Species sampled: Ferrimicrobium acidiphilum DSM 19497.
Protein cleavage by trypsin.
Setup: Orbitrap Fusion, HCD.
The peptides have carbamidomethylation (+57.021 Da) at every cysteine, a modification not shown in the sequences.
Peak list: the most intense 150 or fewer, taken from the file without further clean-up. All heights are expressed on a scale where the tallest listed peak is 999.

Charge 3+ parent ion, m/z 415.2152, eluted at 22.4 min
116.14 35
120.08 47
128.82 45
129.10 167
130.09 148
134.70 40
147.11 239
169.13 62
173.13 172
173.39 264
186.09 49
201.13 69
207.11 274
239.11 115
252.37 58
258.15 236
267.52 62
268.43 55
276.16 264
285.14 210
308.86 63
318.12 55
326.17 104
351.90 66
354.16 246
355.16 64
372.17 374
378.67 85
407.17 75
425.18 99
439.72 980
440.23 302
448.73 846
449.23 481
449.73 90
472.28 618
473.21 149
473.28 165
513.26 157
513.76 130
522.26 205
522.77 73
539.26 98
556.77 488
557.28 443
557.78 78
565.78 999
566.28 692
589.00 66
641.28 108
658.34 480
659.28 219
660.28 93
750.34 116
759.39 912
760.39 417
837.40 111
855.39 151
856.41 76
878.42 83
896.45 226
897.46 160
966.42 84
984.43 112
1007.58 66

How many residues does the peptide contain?
Residue count: 11.

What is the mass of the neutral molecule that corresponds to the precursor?
(m/z − 1.00728) × 3 = 1242.624 Da.

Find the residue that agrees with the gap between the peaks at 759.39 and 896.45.
The difference is 137.06, which corresponds to histidine (H), residue mass 137.06.

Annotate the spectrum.
120.08 immonium F; 129.10 y1-H2O; 130.09 y1-NH3; 147.11 y1; 173.13 a2; 201.13 b2; 239.11 int HT; 258.15 y2-H2O; 276.16 y2; 285.14 int FH; 326.17 int Q[Deamidated]PV; 354.16 int SFH-H2O; 355.16 int SFH-H2O iso1; 372.17 int SFH; 425.18 int HTGQ[Deamidated]; 439.72 y8-H2O++; 440.23 y8-H2O++ iso1; 448.73 y8++; 449.23 y8++ iso1; 449.73 y8++ iso2; 472.28 y4; 473.21 int SFHT; 473.28 y4 iso1; 513.26 y9-H2O++; 513.76 y9-H2O++ iso1; 522.26 y9++; 522.77 y9++ iso1; 556.77 y10-H2O++; 557.28 y10-H2O++ iso1; 557.78 y10-H2O++ iso2; 565.78 y10++; 566.28 y10++ iso1; 658.34 y6; 759.39 y7; 760.39 y7 iso1; 896.45 y8; 897.46 y8 iso1

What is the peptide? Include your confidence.
ISFHTGQ[Deamidated]PVEK - 0.95

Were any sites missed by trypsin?
No site was missed.

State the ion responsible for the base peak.
Ion: y10++. m/z: 565.78. Corresponds to the last 10 residues (SFHTGQPVEK), charge 2+.

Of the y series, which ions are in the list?
y1, y2, y4, y6, y7, y8, y9 and y10.

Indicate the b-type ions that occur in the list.
b2.